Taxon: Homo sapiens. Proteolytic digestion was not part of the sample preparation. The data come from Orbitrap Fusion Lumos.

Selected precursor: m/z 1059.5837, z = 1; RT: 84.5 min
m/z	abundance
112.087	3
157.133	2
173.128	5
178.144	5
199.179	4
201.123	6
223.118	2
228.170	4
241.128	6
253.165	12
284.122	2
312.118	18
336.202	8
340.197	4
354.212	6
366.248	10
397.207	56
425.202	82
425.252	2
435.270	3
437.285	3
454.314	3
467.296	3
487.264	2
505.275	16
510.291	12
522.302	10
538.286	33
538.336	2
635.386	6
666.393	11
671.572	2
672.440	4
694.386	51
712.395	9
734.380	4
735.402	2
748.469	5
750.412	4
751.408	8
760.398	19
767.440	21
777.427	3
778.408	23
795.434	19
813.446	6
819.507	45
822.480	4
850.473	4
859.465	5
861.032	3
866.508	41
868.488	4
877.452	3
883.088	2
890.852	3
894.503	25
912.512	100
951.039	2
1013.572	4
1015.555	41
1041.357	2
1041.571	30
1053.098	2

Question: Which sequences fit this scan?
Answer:
1. [Gln->pyro-Glu]-QEALIRTVF (prob. 0.99)

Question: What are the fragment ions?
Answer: 112.087 -> imm(R-NH3), 173.128 -> internal TV-CO, 201.123 -> internal TV, 284.122 -> a3+, 312.118 -> b3+, 397.207 -> a4+, 425.202 -> b4+, 454.314 -> internal ALIR, 505.275 -> y4-NH3+, 510.291 -> a5+, 522.302 -> y4+, 538.286 -> b5+, 635.386 -> y5+, 666.393 -> a6+, 694.386 -> b6+, 748.469 -> y6+, 767.440 -> a7+, 777.427 -> b7-H2O+, 778.408 -> b7-NH3+, 795.434 -> b7+, 819.507 -> y7+, 866.508 -> a8+, 894.503 -> b8+, 1041.571 -> prec-H2O+

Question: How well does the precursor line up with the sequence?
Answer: The m/z calculates to 1059.5833, so the error is +0.4 ppm.